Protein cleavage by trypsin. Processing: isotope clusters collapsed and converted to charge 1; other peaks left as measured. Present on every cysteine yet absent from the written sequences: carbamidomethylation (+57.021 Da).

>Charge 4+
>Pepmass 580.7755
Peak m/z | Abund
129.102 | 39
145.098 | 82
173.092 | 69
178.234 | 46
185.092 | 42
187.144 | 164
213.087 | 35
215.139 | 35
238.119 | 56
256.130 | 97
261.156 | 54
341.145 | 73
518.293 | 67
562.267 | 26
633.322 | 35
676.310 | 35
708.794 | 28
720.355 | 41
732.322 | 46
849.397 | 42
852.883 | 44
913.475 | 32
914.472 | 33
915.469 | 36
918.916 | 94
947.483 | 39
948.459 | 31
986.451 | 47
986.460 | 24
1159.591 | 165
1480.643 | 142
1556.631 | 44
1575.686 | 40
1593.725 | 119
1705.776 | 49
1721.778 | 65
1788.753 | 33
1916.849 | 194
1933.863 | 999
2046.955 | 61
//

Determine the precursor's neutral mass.
It is 2319.073 Da, since (m/z − 1.00728) × 4 gives that value.

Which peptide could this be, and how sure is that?
ATTLPDQLENNHHESN[+0.9840]GTVNK (high)

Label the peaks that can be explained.
1933.863,y17
1916.849,y17-NH3
187.144,TL-CO internal
1480.643,y13
1593.725,y14
256.130,b3-H2O
918.916,y16^2
145.098,a2
341.145,PDQ internal
173.092,b2
518.293,y5
1721.778,y15
2046.955,y18
261.156,y2
986.451,y9
732.322,y13-NH3^2
852.883,y15-NH3^2
185.092,PD-CO internal
849.397,y8
720.355,y7
129.102,y1-H2O
213.087,PD internal
676.310,y12^2
215.139,TL internal
633.322,y6
562.267,y10^2

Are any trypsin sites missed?
Count: 0.